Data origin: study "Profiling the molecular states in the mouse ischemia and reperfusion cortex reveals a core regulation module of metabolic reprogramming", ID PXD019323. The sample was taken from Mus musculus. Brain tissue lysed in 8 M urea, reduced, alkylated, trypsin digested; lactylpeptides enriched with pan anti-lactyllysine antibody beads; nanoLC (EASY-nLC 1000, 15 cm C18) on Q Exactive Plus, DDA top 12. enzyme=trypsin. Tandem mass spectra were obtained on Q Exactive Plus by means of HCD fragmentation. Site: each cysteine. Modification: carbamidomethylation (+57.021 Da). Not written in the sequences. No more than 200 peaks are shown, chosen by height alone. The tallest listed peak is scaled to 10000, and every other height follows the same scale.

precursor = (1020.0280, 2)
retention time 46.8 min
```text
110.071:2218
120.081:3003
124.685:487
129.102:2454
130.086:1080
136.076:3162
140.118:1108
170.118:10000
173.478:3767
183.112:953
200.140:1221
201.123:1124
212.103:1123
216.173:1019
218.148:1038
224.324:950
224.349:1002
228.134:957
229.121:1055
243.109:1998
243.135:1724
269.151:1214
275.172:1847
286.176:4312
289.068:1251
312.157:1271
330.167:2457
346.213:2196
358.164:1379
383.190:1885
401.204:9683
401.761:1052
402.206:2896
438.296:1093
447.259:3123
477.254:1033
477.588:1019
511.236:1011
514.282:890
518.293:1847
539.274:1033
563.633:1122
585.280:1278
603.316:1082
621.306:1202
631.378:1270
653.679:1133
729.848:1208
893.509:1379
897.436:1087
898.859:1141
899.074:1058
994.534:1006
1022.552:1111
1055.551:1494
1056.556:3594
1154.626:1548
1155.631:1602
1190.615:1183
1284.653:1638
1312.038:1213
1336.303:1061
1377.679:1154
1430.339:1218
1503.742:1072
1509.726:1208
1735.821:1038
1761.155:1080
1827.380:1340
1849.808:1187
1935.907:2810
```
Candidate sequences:
#1 AK(+86.04)DINQEVYNFLATAGAK [90%]
Modifications: hydroxyisobutyrylation on K2
Chemical formula: C91H143N23O30
Theoretical neutral mass: 2038.0371 Da
Error: +2.1 ppm
Bonds covered: 11 of 17
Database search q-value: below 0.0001
Protein's organism: Mus musculus
Precursor neutral mass: 2038.041 Da
Order taken from the database: A1-K2, N5-E7, Y9-F11, A17-K18
Peak labels: 120.081 (immonium F) | 129.102 (y1-18) | 130.086 (y1-17) | 136.076 (immonium Y) | 200.140 (y2-18) | 201.123 (y2-17) | 218.148 (y2) | 269.151 (b2-17) | 275.172 (y3) | 286.176 (b2) | 346.213 (y4) | 383.190 (b3-18) | 401.204 (b3) | 402.206 (b3 iso1) | 447.259 (y5) | 514.282 (b4) | 518.293 (y6) | 631.378 (y7) | 1055.551 (y10) | 1154.626 (y11) | 1155.631 (y11 iso1) | 1503.742 (b12-18)